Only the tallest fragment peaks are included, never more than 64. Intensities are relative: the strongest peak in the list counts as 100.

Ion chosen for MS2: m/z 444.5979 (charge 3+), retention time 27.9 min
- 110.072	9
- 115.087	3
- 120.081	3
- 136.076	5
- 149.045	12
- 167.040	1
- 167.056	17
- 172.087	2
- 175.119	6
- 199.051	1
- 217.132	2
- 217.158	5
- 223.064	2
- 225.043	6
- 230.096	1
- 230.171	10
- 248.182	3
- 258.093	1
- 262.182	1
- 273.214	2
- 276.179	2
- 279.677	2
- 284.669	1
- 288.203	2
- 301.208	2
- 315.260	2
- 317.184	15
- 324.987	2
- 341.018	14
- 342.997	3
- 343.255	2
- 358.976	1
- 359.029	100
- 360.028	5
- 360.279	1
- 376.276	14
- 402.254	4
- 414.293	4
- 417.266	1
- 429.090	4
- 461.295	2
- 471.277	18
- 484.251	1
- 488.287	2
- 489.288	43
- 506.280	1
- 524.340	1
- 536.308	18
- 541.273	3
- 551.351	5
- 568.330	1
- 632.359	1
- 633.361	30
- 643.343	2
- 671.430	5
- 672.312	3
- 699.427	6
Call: [+229.1629]-ATSPLPC[+57.0215]K[+229.1629] [almost certain, 98%]
Mods: a TMT 6/10/11-plex tag on the N-terminus, carbamidomethylation on C7 and a TMT 6/10/11-plex tag on K8; Chemical formula: C53[13C]8H104N12[15N]2O16S; Explained intensity: 41%; Cleavages seen: 6 of 7; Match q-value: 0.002; Protein: Inositol-3-phosphate synthase 1 (Isyna1, Q6AYK3); Position in protein: 522-529; Taxon: Rattus norvegicus; Measured neutral mass: 1330.772 Da
Fragment assignments: 376.28 y1; 536.31 y2; 633.36 y3; 317.18 y3(2+); 301.21 b1; 402.25 b2; 489.29 b3; 699.43 b5; 471.28 b3-18; 568.33 b4-18; 273.21 a1; 461.30 a3; 671.43 a5; 230.17 whole tag

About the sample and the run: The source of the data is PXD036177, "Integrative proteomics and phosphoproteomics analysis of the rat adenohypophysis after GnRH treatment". Species: Rattus norvegicus. Peptides were generated by digestion with trypsin. Recorded with HCD fragmentation (instrument: Q Exactive HF).